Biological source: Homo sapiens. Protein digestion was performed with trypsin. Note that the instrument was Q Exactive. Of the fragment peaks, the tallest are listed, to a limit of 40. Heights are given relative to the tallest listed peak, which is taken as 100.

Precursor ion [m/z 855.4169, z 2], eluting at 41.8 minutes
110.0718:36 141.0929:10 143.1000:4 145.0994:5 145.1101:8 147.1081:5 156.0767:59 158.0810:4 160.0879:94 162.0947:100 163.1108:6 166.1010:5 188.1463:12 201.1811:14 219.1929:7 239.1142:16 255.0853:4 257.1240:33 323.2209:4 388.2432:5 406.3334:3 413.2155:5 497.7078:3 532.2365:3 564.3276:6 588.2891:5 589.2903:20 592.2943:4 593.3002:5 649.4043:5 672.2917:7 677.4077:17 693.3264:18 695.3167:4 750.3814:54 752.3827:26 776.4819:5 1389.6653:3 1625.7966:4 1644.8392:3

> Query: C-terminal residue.
It is histidine (H).

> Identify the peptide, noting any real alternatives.
[iTRAQ8plex]-TTGIVM[Oxidation]DSGDGVTH (firm)

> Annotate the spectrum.
m/z 110.0718: imm H
m/z 156.0767: y1
m/z 239.1142: y2-H2O
m/z 257.1240: y2
m/z 413.2155: y4
m/z 564.3276: b3
m/z 672.2917: y7
m/z 677.4077: b4
m/z 776.4819: b5

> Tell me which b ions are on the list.
b3, b4 and b5.

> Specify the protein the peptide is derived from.
Actin, cytoplasmic 2 (ACTG1, P63261), residues 148 to 161 (not unique: other genes encoding it, 6).

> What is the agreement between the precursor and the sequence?
Error -3.1 ppm vs. calculated m/z 855.4195.